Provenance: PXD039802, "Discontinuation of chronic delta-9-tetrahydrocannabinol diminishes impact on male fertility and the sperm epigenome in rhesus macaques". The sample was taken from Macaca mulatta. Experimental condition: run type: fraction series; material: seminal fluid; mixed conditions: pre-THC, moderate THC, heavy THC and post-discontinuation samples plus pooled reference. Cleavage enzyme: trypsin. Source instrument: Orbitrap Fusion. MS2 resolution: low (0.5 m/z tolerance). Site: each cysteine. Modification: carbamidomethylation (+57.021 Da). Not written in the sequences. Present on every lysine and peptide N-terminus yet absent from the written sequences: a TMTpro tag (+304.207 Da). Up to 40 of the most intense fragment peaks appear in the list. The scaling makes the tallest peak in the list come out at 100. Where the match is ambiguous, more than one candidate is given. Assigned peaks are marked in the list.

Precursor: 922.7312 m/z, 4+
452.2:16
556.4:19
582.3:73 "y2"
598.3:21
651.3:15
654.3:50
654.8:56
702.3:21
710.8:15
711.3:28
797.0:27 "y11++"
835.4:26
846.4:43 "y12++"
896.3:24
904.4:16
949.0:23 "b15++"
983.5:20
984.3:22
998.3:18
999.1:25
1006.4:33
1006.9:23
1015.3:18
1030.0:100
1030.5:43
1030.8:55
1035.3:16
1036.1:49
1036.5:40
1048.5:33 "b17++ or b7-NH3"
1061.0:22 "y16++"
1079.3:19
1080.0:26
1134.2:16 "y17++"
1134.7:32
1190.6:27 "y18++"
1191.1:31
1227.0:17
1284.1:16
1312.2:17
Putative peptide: DGFQLSLGNALFTDLVVDVQDTFM[Oxidation]SAMK via the M+1 peak
Estimated probability: 85%
PTMs: oxidation on M24
Elemental formula: C152[13C]14H262N34[15N]4O51S2
Share of listed intensity explained: 22%
Bonds covered: 7 of 27
Measured neutral mass: 3686.896 Da (M+1 peak)
Stretches of unproven order: D1-A10, T13-L15, D18-A26, M27-K28